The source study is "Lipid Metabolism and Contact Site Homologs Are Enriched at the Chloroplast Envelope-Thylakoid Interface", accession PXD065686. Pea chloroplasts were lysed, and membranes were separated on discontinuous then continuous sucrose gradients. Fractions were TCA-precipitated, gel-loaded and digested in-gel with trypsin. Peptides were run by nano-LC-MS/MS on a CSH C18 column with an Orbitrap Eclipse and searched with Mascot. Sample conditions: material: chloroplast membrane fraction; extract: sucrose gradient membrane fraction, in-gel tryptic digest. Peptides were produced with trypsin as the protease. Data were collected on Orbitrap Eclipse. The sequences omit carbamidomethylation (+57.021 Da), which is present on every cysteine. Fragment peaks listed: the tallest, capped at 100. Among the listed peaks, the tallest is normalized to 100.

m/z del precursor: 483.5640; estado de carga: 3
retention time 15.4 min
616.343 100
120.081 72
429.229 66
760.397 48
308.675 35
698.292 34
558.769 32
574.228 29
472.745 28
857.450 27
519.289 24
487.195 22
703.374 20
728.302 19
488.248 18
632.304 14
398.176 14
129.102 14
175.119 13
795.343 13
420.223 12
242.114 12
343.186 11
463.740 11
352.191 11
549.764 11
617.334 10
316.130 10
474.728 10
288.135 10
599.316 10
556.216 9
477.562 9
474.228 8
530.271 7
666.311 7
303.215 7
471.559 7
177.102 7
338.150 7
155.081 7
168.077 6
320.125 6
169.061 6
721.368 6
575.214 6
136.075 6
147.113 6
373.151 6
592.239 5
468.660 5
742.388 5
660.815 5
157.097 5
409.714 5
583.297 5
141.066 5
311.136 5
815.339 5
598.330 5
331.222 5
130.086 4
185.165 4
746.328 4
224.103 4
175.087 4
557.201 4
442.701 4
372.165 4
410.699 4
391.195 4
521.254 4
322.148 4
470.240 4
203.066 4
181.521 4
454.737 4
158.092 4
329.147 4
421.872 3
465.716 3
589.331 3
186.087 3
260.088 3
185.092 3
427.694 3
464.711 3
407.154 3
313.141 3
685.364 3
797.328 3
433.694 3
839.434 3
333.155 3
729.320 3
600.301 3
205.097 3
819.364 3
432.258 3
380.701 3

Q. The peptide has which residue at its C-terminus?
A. K, lysine.

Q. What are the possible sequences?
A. QGFGDSPGSPSERK
Reliability: confident

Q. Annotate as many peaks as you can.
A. 147.113 is y1, 303.215 is y2, 432.258 is y3, 519.289 is y4, 616.343 is y5, 308.675 is y5^2, 703.374 is y6, 352.191 is y6^2, 760.397 is y7, 380.701 is y7^2, 857.450 is y8, 429.229 is y8^2, 472.745 is y9^2, 558.769 is y11^2, 632.304 is y12^2, 421.872 is y12^3, 660.815 is y13^2, 186.087 is b2, 333.155 is b3, 592.239 is b6, 129.102 is y1-H2O, 130.086 is y1-NH3, 598.330 is y5-H2O, 599.316 is y5-NH3, 685.364 is y6-H2O, 343.186 is y6-H2O^2, 742.388 is y7-H2O, 839.434 is y8-H2O, 420.223 is y8-H2O^2, 463.740 is y9-H2O^2, 521.254 is y10-H2O^2, 549.764 is y11-H2O^2, 168.077 is b2-H2O, 169.061 is b2-NH3, 316.130 is b3-NH3, 372.165 is b4-H2O, 373.151 is b4-NH3, 487.195 is b5-H2O, 574.228 is b6-H2O, 575.214 is b6-NH3, 728.302 is b8-H2O, 815.339 is b9-H2O, 158.092 is a2, 477.562 is parent-H2O^3, 155.081 is internal-PG, 157.097 is internal-SP-CO, 177.102 is internal-GF-CO, 185.092 is internal-SP, 203.066 is internal-DS, 205.097 is internal-GF, 224.103 is internal-SPG-H2O, 242.114 is internal-SPG, 260.088 is internal-GDS, 320.125 is internal-FGD, 329.147 is internal-SPGS, 407.154 is internal-FGDS, 470.240 is internal-PSER, 120.081 is F immonium